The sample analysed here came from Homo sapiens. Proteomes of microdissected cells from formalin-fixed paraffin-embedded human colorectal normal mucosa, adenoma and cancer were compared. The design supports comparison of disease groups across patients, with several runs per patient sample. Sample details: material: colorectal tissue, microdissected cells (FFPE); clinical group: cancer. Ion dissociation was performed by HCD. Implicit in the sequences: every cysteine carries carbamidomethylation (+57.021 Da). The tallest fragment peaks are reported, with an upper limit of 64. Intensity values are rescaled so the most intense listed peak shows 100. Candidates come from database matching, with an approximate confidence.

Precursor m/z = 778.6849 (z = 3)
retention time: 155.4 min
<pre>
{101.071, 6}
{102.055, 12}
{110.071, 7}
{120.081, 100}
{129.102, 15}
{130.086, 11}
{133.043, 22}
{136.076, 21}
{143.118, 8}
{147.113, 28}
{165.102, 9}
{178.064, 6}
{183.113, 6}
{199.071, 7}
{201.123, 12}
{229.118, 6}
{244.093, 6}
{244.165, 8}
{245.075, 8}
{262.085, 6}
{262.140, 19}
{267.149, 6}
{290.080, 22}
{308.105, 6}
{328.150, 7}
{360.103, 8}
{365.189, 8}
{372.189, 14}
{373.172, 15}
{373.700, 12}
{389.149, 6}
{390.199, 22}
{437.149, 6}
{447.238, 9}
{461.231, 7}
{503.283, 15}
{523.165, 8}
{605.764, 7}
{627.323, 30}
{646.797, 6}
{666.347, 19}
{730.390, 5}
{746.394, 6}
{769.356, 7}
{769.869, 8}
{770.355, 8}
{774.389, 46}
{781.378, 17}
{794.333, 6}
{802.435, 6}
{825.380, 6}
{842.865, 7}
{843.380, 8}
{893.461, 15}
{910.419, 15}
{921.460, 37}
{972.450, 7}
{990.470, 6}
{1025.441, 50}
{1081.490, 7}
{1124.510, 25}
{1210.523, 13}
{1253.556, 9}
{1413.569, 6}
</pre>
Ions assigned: {"Q immonium": 101.07, "E immonium": 102.06, "F immonium": 120.08, "y1-H2O": 129.10, "y1-NH3": 130.09, "C(cam) immonium": 133.04, "Y immonium": 136.08, "a2": 143.12, "y1": 147.11, "EV-CO internal": 201.12, "EV internal": 229.12, "NE internal": 244.09, "DE internal": 245.08, "CE-CO internal": 262.09, "y2": 262.14, "CE internal": 290.08, "FC internal": 308.11, "DED internal": 360.10, "y3-H2O": 372.19, "y3-NH3": 373.17, "CEV internal": 389.15, "y3": 390.20, "FCE internal": 437.15, "b8++": 461.23, "y4": 503.28, "DEDY internal": 523.17, "b10++": 605.76, "b6": 627.32, "b11-NH3++": 646.80, "y5": 666.35, "a7": 746.39, "b7": 774.39, "y6": 781.38, "a8": 893.46, "y7": 910.42, "b8": 921.46, "y8": 1025.44, "b9": 1081.49, "y9": 1124.51, "b10": 1210.52, "y10": 1253.56, "y11": 1413.57}
Potential peptides:
1) GLRGNEFFCEVDEDYIQDK - 99%
Formula: C101H148N26O36S
Calculated mass: 2333.0270 Da
Mass error: +2.5 ppm
Source protein: Casein kinase II subunit beta (CSNK2B, P67870)
Location: 15-33
Organism: Homo sapiens
Neutral mass: 2333.033 Da
Residues the ladder does not order: G1-E6